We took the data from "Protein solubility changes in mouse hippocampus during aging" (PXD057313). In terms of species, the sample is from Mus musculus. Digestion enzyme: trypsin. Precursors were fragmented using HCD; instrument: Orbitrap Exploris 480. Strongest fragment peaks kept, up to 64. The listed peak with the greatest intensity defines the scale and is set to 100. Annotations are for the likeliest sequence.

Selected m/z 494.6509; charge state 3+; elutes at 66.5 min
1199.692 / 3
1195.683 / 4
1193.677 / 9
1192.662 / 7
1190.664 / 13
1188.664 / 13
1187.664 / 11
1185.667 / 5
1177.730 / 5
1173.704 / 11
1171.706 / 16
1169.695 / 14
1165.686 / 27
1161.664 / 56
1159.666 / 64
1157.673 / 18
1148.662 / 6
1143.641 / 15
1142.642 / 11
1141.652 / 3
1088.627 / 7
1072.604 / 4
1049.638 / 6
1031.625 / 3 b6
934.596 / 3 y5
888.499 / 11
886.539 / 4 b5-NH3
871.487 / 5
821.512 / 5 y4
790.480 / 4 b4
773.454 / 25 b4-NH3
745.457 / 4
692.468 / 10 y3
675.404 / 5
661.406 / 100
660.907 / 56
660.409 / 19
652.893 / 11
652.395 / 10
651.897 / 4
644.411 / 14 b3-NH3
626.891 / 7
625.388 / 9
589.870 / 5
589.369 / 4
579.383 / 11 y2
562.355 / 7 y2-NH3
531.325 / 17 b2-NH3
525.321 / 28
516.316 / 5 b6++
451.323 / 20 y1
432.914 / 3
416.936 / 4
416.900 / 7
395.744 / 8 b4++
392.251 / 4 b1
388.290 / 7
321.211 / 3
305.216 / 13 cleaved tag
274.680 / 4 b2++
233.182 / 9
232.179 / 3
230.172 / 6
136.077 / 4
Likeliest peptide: (tmtpro)-SRLELQK(tmtpro)
Estimated confidence: 0.99
Modifications: a TMTpro tag on the N-terminus and a TMTpro tag on K7
Mass error: +5.8 ppm
Cleavages seen: 6 of 6
Precursor neutral mass: 1480.931 Da
Order taken from the database: none